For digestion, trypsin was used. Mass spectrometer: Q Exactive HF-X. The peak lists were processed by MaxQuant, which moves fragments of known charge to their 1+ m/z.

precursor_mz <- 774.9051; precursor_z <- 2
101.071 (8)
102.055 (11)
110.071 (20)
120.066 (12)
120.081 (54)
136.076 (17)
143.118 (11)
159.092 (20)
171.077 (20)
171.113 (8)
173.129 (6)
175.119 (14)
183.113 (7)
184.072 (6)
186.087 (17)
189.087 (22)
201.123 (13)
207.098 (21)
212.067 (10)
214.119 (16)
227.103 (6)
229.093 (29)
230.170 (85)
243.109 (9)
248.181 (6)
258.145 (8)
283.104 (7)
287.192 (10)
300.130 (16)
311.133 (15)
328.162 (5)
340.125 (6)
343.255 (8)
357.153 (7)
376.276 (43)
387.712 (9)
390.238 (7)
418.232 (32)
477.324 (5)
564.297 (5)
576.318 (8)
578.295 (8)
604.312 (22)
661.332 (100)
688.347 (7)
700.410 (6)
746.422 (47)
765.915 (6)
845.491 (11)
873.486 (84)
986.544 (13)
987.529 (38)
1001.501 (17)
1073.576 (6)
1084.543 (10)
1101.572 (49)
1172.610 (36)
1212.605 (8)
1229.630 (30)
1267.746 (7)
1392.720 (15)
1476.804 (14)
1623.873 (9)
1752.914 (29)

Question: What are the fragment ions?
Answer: 661.332 b4, 230.170 tag ion, 873.486 b6, 1101.572 b8, 987.529 b7, 1172.610 b9, 418.232 b2, 1229.630 b10, 229.093 internal NN, 189.087 y2-H2O, 604.312 b3, 207.098 y2, 159.092 imm(W), 186.087 internal NA, 300.130 internal NNA, 214.119 internal VN, 201.123 internal IS, 120.066 y1, 143.118 internal GL-CO, 845.491 a6, 102.055 y1-H2O, 1084.543 b8-NH3, 287.192 b1, 243.109 internal NAG, 258.145 internal GIS, 576.318 a3, 1212.605 b10-NH3, 171.113 internal GL, 357.153 internal NNAG, 390.238 a2, 183.113 internal IS-H2O, 1073.576 a8, 173.129 internal IS-CO, 328.162 internal VNN

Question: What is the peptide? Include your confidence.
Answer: [TMT6plex]-GMWGLVNNAGIST
Est. probability: 0.99
Other contenders: none found

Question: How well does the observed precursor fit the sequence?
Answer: Against the calculated m/z of 774.9057, the error is -0.8 ppm.